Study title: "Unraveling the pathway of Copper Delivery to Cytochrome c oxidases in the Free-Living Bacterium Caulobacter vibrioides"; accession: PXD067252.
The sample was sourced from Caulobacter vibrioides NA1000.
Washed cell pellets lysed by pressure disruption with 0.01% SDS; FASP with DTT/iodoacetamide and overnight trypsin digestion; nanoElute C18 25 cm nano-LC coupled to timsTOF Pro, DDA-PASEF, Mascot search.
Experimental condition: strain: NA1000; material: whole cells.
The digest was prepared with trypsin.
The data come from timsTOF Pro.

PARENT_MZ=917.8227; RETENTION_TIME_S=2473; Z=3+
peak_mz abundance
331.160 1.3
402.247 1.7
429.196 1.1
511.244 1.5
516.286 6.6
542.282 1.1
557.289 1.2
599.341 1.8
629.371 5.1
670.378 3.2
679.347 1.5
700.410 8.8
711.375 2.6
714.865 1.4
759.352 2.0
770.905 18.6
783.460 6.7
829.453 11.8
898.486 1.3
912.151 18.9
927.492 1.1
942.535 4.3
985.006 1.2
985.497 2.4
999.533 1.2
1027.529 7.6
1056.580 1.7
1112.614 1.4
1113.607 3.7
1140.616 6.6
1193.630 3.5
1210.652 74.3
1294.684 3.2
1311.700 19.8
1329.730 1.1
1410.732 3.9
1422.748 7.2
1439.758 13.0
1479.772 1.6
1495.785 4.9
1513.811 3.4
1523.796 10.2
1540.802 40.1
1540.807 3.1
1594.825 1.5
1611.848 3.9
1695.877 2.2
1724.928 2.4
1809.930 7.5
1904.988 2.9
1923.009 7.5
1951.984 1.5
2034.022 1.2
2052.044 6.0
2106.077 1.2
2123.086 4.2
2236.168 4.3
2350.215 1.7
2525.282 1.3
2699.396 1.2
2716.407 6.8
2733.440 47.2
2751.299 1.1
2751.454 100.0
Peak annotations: 331.160 is TQT internal | 402.247 is y3 | 429.196 is DEAI internal | 516.286 is y4 | 599.341 is b5 | 629.371 is y5 | 670.378 is b6 | 700.410 is y6 | 711.375 is y13-H2O²⁺ | 770.905 is y14²⁺ | 783.460 is b7 | 829.453 is y7 | 898.486 is b8 | 912.151 is precursor-NH3³⁺ | 927.492 is y17²⁺ | 942.535 is y8 | 985.006 is y18²⁺ | 999.533 is a9 | 1027.529 is b9 | 1056.580 is y9 | 1112.614 is a10 | 1113.607 is y10 | 1140.616 is b10 | 1193.630 is b11-H2O | 1210.652 is y11 | 1294.684 is b12-H2O | 1311.700 is y12 | 1422.748 is b13-H2O | 1439.758 is y13 | 1523.796 is b14-H2O | 1540.807 is y14 | 1594.825 is y15-NH3 | 1611.848 is y15 | 1695.877 is b16 | 1724.928 is y16 | 1809.930 is b17 | 1904.988 is b18-H2O | 1923.009 is b18 | 1951.984 is y18-NH3 | 2034.022 is b19-H2O | 2052.044 is b19 | 2106.077 is b20-NH3 | 2123.086 is b20 | 2236.168 is b21 | 2350.215 is b22 | 2525.282 is y23 | 2751.454 is precursor
Proposed peptide: ILKDEAIDELATQTPGNLEALNNLR
Probability: 0.99
Elemental formula: C118H199N33O42; Monoisotopic mass: 2750.4450 Da; Intensity explained: 77%; Cleavages seen: 19 of 24; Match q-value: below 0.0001; Protein: Ribonuclease D (rnd, A0A0H3CAA2); Location: 235-259; Neutral mass: 2750.446 Da; Stretches of unproven order: K3-E5, N23-R25